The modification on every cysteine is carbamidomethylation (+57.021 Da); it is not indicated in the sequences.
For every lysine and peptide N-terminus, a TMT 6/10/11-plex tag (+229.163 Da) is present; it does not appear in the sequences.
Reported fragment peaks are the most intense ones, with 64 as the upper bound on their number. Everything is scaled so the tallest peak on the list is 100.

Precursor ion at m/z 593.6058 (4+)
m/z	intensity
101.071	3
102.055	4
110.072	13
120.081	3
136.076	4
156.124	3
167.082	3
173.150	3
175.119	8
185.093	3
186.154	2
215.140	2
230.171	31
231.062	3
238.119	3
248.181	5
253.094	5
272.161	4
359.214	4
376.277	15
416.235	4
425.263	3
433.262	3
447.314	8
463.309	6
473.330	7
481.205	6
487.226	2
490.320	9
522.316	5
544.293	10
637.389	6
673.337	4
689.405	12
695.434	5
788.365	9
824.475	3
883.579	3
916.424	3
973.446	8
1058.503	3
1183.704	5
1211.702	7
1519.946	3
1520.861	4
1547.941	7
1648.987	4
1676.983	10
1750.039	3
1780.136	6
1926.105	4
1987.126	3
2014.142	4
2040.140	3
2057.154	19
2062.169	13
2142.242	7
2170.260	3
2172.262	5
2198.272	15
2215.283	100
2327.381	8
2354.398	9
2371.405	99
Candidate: TSKGTKQEETFAK
Reliability: 90%
Calculated monoisotopic mass: 2370.3930 Da | Precursor error: +0.5 ppm | Intensity explained: 34% | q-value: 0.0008 | Observed mass: 2370.394 Da
Ions assigned: 376.277 -> y1; 447.314 -> y2; 695.434 -> y4; 824.475 -> y5; 1547.941 -> b8; 1676.983 -> b9; 1519.946 -> a8; 1648.987 -> a9; 2371.405 -> precursor; 101.071 -> imm Q; 102.055 -> imm E; 120.081 -> imm F; 230.171 -> cleaved tag

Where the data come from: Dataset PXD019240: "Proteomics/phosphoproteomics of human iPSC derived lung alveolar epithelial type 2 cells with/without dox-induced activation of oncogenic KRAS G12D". In terms of species, the sample is from Homo sapiens. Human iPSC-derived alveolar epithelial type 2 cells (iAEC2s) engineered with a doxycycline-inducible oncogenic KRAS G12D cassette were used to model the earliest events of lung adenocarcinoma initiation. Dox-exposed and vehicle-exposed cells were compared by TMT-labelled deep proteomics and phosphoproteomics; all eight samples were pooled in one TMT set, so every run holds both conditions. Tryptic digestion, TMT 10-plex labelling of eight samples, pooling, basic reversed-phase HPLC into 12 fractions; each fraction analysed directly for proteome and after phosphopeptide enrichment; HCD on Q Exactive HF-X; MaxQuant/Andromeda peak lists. Conditions of this sample: strain: iPSC line with NKX2-1 GFP and SFTPC tdTomato reporters; material: iPSC-derived alveolar epithelial type 2 cells; genotype: doxycycline-inducible KRAS G12D in AAVS1; extract: whole proteome; tmt mix: doxycycline vs vehicle. Proteins were proteolysed with trypsin. Analysis was carried out on Q Exactive HF-X. Charge deconvolution was applied to those fragments whose charge was readable.